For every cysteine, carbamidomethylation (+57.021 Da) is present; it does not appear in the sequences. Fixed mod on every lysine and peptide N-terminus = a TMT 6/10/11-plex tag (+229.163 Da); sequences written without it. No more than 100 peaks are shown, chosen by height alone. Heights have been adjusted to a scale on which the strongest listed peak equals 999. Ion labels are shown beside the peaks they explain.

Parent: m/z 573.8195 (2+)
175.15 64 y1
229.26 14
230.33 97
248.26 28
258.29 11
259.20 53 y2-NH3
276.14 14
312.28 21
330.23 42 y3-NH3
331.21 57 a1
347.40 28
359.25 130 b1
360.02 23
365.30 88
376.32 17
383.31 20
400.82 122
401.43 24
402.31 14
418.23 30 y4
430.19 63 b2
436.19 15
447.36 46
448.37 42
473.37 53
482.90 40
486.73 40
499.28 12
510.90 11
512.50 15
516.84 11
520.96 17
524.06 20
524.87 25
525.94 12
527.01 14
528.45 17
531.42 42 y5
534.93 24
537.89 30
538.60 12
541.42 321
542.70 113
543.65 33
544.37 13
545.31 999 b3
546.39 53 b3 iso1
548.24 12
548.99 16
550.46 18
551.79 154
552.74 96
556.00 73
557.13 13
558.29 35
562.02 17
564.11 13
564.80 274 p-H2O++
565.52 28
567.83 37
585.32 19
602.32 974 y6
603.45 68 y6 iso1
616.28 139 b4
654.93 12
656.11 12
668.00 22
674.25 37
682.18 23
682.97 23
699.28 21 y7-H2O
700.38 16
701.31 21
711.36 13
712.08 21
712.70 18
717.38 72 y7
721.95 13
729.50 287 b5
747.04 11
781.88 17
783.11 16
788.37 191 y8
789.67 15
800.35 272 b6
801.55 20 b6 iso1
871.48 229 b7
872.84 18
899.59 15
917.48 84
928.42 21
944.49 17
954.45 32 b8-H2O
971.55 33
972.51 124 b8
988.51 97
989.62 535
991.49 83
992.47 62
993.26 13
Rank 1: EADALAATR
Conf.: 0.99
Modifications: only the fixed ones; Chemical formula: C45[13C]4H84N13[15N]O17; Calculated mass: 1145.6243 Da; Mass error: +0.1 ppm; Matched intensity: 57%; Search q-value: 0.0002; From protein: WASH complex subunit CCDC53 (PAPYR_6348, A0ABQ8UI49); Species: Paratrimastix pyriformis; Observed mass: 1145.624 Da

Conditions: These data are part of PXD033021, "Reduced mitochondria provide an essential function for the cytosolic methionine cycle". Sample source (organism): Paratrimastix pyriformis. Recorded for this sample: material: cells; tmt channels: differential centrifugation subcellular fractions (LOPIT). The peptides result from digestion with trypsin. Instrument: Orbitrap Fusion; fragmentation: CID. MS2 resolution: low (0.5 m/z tolerance).